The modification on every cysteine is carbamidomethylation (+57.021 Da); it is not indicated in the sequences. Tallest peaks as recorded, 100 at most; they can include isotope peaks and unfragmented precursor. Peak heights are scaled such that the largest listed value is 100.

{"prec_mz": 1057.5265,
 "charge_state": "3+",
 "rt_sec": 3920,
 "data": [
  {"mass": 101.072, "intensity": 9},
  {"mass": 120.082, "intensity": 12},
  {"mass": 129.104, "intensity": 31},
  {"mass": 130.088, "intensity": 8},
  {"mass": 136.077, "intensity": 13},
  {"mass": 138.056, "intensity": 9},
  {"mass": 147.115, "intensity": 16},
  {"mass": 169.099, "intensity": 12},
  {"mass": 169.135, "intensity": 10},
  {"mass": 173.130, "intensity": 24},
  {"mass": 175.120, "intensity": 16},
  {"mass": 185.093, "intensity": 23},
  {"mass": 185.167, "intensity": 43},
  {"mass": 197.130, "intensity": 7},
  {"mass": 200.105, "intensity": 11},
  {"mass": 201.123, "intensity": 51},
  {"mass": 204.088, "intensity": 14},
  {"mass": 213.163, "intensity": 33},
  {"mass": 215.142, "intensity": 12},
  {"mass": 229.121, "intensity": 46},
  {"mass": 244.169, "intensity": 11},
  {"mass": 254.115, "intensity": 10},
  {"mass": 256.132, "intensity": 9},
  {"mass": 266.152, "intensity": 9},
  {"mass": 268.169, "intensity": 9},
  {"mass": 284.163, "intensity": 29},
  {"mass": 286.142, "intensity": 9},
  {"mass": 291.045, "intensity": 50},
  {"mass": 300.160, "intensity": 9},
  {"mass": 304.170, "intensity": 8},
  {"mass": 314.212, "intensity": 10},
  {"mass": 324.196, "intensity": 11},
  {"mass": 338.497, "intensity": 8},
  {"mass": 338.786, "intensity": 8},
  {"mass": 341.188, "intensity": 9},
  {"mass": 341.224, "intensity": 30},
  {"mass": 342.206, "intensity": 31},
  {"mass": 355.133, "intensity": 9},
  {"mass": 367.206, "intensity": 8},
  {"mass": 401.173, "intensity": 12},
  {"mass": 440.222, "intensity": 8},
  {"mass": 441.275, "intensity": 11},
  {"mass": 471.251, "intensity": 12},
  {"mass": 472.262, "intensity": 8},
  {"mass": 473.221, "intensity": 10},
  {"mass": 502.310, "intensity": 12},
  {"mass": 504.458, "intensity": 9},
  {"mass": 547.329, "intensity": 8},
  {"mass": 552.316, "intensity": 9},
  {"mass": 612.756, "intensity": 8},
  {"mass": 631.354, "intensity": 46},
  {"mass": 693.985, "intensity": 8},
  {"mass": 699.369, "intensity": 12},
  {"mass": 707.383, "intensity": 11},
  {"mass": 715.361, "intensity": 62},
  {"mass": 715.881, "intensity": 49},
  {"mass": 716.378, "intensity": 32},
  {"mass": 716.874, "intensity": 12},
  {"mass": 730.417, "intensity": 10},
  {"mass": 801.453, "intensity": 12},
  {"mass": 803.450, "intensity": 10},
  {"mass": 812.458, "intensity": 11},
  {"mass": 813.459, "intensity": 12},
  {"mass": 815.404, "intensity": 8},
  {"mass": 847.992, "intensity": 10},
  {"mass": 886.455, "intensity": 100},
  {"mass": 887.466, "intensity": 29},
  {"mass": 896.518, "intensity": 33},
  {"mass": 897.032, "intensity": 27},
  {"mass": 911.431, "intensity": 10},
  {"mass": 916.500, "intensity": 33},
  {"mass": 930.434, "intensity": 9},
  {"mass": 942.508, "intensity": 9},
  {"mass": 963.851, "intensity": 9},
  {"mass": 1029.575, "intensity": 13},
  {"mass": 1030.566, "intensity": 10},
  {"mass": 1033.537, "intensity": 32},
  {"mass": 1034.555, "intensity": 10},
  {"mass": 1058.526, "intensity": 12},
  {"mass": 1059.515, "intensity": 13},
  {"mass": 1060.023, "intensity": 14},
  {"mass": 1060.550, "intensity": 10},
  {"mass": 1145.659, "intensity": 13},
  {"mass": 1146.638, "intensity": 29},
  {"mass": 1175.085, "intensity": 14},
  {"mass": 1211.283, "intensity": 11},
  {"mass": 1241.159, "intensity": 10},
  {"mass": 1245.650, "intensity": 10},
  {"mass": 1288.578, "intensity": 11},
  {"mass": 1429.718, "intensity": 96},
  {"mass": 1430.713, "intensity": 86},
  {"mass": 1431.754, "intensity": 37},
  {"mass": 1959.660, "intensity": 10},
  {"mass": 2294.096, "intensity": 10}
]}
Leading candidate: EVLVEEITSQEDAQGLPSSELDAVENQLK
ID confidence: 0.90
Elemental formula: C134H220N34O54 | Calculated monoisotopic mass: 3169.5514 Da | Precursor error: +2.0 ppm | Explained intensity: 39% | Cleavages seen: 14 of 28 | Protein match: Zinc finger protein 24 (Znf24, Q91VN1) | Species: Mus musculus | Precursor neutral mass: 3169.558 Da
Identified fragments: 101.072 [imm Q], 129.104 [y1-H2O], 130.088 [y1-NH3], 147.115 [y1], 201.123 [a2], 229.121 [b2], 268.169 [GLP internal], 286.142 [DAV internal], 300.160 [LDA internal], 314.212 [a3], 324.196 [b3-H2O], 342.206 [b3], 401.173 [PSSE internal], 441.275 [b4], 471.251 [LVEE internal], 502.310 [y4], 552.316 [b5-H2O], 631.354 [y5], 699.369 [b6], 715.361 [y13^2], 730.417 [y6], 801.453 [y7], 812.458 [b7], 813.459 [b7 13C], 916.500 [y8], 1029.575 [y9], 1245.650 [y11], 1429.718 [y13], 1430.713 [y13 13C]

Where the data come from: Species of origin: Mus musculus. The sample: extract: Ror2 immunoprecipitation; treatment: vehicle; method: nanoLC-MS/MS, Q Exactive, data-dependent HCD. Digestion was done with trypsin.